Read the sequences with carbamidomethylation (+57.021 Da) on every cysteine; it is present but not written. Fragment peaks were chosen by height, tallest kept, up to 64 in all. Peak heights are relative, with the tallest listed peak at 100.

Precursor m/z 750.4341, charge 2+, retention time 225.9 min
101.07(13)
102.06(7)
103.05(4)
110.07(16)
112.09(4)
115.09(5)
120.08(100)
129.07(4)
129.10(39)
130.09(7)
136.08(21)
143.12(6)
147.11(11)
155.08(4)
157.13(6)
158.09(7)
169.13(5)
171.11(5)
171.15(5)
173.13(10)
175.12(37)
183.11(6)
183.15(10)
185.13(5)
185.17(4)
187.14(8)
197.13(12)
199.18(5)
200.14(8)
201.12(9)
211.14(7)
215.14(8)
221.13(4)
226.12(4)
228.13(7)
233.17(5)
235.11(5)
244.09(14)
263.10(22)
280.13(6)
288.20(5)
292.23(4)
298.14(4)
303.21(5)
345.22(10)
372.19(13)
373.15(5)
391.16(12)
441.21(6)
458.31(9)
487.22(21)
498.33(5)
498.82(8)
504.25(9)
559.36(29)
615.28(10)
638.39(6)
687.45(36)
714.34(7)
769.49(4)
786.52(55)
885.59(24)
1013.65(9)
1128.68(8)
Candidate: (pyro)-QLFDQVVKTIGLR
Confidence: 0.99
Alternatives: none in contention
Mods: cyclisation to pyroglutamate on the N-terminus; Intensity explained: 69%; Measured neutral mass: 1498.854 Da; Order taken from the database: Q1-F3
Labelled peaks: imm(Q) at 101.07, imm(R-17) at 112.09, imm(F) at 120.08, internal IG-28 at 143.12, y1-17 at 158.09, internal IG at 171.11, y1 at 175.12, internal TI-28 at 187.14, a2 at 197.13, internal QV-28 at 200.14, internal TI at 215.14, internal QV at 228.13, internal FD-28 at 235.11, internal DQ at 244.09, internal FD at 263.10, y2 at 288.20, y3 at 345.22, b3 at 372.19, internal FDQ at 391.16, y4 at 458.31, b4 at 487.22, y9-18^2+ at 498.33, y9-17^2+ at 498.82, internal LFDQ at 504.25, y5 at 559.36, b5 at 615.28, y6 at 687.45, b6 at 714.34, y7-17 at 769.49, y7 at 786.52, y8 at 885.59, y9 at 1013.65, y10 at 1128.68

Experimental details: The sample under study is from Homo sapiens. Sample details: strain: HUVEC (primary human umbilical vein endothelial cells); material: endothelial cells; treatment: interleukin 1-beta; extract: nuclear protein fraction; method: label-free DDA, Q Exactive. Protease for the digest: trypsin. Peptides were fragmented with HCD.